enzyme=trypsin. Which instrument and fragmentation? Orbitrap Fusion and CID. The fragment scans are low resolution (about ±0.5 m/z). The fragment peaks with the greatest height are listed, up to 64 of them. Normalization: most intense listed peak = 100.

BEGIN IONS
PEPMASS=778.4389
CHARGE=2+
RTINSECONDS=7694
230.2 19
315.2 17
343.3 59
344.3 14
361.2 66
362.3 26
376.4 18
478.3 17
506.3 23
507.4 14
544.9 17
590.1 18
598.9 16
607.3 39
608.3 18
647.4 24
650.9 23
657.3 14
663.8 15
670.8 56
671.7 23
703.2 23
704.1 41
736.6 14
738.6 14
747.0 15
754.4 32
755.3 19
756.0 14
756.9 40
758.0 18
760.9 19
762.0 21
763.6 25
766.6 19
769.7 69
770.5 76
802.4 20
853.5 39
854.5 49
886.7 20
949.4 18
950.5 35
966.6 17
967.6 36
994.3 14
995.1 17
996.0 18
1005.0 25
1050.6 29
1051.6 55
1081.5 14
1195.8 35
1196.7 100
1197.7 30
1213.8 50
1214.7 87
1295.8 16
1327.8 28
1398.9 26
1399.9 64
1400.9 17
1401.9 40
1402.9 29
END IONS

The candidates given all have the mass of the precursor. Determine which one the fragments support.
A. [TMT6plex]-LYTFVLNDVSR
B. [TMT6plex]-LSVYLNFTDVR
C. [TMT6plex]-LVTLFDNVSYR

A, which is [TMT6plex]-LYTFVLNDVSR.

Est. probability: 0.99
Labelled peaks: precursor-H2O(2+) (769.7), y3 (361.2), b1 (343.3), y10 (1213.8), b3 or y10(2+) (607.3), b5 (853.5), b8 (1195.8), b4 (754.4), y9 (1050.6), b2 (506.3), y7 (802.4), b4 isotope (755.3), a2 (478.3), b6 (966.6), a1 (315.2), b4-H2O (736.6)